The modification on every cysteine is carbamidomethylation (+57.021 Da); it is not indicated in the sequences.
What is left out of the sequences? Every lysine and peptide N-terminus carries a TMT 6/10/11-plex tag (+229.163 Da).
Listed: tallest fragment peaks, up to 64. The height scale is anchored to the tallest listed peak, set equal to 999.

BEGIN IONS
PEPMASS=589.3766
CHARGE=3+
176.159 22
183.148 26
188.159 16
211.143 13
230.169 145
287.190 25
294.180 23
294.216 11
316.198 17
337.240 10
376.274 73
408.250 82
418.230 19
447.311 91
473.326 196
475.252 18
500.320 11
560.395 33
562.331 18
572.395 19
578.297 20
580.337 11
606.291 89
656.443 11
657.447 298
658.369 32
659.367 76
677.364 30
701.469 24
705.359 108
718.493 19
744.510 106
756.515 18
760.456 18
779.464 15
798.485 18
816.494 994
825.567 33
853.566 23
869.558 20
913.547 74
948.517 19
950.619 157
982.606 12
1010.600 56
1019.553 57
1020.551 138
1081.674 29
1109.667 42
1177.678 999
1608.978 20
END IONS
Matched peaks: {"internal-PL-CO": 183.15, "internal-PL": 211.14, "tag ion": 230.17, "internal-PPV": 294.18, "b1^2": 294.22, "y1": 376.27, "y2": 447.31, "y3": 560.40, "y4": 657.45, "b2": 701.47, "y5": 756.52, "b3-H2O": 798.49, "b3": 816.49, "y6": 853.57, "b4": 913.55, "y7": 950.62, "a5": 982.61, "b5": 1010.60, "a6": 1081.67, "b6": 1109.67}
First choice: KNDPPVPLAK
Confidence: firm
Formula: C73[13C]12H143N16[15N]3O20 | Calculated monoisotopic mass: 1765.1070 Da | Matched intensity: 49% | Bonds covered: 9 of 9 | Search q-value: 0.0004 | Source protein: Protein disulfide-isomerase (NEMVEDRAFT_v1g218982, A7SXD7) | Organism: Nematostella vectensis | Order not shown by the fragments: none

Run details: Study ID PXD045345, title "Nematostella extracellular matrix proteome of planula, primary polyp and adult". Derived from Nematostella vectensis. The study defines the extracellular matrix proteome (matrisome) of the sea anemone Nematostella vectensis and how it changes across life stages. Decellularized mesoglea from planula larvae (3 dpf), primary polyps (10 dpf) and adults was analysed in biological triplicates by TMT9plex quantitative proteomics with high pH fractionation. Conditions of this sample: material: decellularized mesoglea (extracellular matrix). Digestion protease: trypsin. Instrument: Q Exactive.